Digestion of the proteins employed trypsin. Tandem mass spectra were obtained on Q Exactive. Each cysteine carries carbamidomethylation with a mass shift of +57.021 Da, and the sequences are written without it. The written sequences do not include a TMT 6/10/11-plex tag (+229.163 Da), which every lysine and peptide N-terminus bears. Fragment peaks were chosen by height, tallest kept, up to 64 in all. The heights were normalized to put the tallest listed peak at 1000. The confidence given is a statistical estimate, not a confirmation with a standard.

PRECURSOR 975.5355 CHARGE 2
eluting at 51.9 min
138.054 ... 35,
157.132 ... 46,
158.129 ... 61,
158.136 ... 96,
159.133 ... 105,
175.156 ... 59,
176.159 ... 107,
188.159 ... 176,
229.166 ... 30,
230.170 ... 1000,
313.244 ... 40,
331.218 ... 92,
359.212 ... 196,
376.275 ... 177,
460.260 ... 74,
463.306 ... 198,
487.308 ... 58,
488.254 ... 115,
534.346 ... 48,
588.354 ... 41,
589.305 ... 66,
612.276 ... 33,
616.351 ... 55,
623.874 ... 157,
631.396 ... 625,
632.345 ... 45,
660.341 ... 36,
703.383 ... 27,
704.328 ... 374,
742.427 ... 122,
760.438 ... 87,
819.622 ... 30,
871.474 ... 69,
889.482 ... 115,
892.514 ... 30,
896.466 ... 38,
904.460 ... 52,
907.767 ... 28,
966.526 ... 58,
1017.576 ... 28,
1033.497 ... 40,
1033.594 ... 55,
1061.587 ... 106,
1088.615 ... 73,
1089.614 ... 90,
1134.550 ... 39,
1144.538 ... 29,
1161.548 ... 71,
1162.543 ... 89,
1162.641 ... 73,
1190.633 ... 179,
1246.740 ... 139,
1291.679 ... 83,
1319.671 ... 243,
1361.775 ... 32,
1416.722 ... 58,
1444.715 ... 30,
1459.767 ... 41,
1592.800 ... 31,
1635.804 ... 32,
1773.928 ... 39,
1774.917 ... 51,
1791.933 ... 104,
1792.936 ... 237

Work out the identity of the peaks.
y1 +K	376.275
y2 +S	463.306
y3 +A	534.346
y4 +P	631.396
y5 +E	760.438
y6 +E	889.482
y7 +K	1246.740
y7++	623.874
y8 +D	1361.775
b1 +E	359.212
b2 +E	488.254
b3 +T	589.305
b4 +D	704.328
b5 +K	1061.587
b6 +E	1190.633
b7 +E	1319.671
b7++	660.341
b8 +P	1416.722
y5-H2O	742.427
y6-H2O	871.474
a1	331.218
a2	460.260
a5	1033.594
a6	1162.641
a7	1291.679
p-H2O++	966.526
KE internal	487.308
KEE internal	616.351
ETDK internal	703.383
tag ion	230.170

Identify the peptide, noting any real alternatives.
EETDKEEPASK (confident, 99%)

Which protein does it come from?
Lupus La protein (SSB, P05455), residues 387 to 397.